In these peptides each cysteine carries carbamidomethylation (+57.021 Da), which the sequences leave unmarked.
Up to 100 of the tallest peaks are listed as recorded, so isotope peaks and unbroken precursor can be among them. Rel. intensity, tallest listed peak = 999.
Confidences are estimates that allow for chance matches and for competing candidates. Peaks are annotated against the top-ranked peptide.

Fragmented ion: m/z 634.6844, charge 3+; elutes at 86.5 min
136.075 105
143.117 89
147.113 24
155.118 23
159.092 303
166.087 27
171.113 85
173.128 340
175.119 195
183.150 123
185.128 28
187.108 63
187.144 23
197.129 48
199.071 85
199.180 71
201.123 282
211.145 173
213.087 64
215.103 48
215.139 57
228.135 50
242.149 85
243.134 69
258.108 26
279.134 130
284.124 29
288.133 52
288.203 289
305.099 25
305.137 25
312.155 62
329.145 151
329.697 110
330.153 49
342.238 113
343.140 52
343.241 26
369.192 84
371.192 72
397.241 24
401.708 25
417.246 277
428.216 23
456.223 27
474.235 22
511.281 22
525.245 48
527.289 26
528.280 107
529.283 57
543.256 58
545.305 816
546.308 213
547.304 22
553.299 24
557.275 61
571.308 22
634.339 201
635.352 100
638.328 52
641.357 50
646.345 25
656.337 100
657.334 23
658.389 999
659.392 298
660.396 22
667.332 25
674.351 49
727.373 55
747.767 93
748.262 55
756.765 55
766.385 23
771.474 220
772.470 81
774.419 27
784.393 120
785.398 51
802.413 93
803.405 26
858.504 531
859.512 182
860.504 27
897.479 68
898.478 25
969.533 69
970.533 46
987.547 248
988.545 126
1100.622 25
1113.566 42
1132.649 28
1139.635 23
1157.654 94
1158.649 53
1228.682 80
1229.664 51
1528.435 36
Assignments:
ion	m/z
y1 +R	175.119
y2 +L	288.203
y3 +E	417.246
y4 +Q	545.305
y5 +I	658.389
y5(2+)	329.697
y6 +L	771.474
y7 +S	858.504
y8 +E	987.547
y9 +L	1100.622
y10 +G	1157.654
y11 +A	1228.682
b2 +VT	201.123
b4 +WS	474.235
b6 +SI	674.351
b8 +AG	802.413
y4-18	527.289
y4-17	528.280
y5-17	641.357
y8-18	969.533
y10-18	1139.635
b3-18	369.192
b4-18	456.223
b5-18	543.256
b6-18	656.337
b7-18	727.373
b8-18	784.393
b9-18	897.479
b11-18	1113.566
a2	173.128
a8	774.419
int(GL-28)	143.117
int(GL)	171.113
int(IA)	185.128
int(LE-28)	215.139
int(IQ)	242.149
int(LE)	243.134
int(QE)	258.108
int(TW)	288.133
int(IQE)	371.192
imm(W)	159.092
y4-17+i	529.283
y4+i	546.308
y5+i	659.392
y5+2i	660.396
b8-18+i	785.398
y7+i	859.512
b9-18+i	898.478
y8-18+i	970.533
y8+i	988.545
y10+i	1158.649
Proposed peptide: VTWSSIAGLESLIQELR
Conf.: almost certain
Elemental formula: C85H140N22O27
Intensity explained: 73%
Cleavages seen: 13 of 16

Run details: In terms of species, the sample is from Psylliodes chrysocephalus. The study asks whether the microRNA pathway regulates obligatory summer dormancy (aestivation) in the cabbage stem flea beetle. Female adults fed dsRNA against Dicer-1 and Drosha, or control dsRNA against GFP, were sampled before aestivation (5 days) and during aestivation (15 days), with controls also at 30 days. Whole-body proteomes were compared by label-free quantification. Recorded for this sample: material: whole body, adult females (pool of 4). Protease used: trypsin. The instrument was Q Exactive, and the fragmentation method was HCD.